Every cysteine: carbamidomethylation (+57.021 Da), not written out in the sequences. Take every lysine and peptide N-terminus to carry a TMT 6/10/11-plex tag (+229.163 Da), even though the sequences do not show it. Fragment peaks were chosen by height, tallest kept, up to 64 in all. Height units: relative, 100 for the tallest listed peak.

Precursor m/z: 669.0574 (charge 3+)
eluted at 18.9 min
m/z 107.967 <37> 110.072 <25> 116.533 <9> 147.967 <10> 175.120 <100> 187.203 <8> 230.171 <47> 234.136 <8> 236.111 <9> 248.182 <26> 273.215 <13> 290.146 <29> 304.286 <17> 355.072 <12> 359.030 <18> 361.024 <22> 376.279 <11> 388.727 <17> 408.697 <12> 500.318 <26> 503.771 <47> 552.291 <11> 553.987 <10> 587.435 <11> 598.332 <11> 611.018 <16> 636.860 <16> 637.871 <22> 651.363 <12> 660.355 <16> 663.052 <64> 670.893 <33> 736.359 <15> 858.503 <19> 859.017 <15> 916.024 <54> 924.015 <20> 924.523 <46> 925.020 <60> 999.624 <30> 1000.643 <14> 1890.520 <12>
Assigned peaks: 175.12 is y1+, 663.05 is parent-H2O+++, 916.02 is b10++, 230.17 is whole tag, 503.77 is y6++, 999.62 is b5+, 290.15 is y2+, 500.32 is b5++, 858.50 is b9++, 388.73 is y4++, 587.44 is b1+
Best match: KLPSDTEKEDR - 95%
Elemental formula: C78[13C]12H152N19[15N]3O28
Intensity explained: 44%
Bond coverage: 5 of 10
Protein: Reticulon-4 (Rtn4, Q9JK11)
Residues: 951-961
Taxon: Rattus norvegicus
Precursor neutral mass: 2004.150 Da

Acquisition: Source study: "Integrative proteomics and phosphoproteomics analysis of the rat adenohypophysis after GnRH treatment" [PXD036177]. The analysed material came from Rattus norvegicus. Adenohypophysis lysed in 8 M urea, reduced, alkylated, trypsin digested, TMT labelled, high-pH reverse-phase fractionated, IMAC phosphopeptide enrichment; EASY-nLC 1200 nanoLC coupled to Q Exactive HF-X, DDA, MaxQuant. Recorded for this sample: material: adenohypophysis; multiplexed conditions: negative control and GnRH (gonadorelin) treated. Proteins were cut into peptides with trypsin. The peptide ions were fragmented by HCD.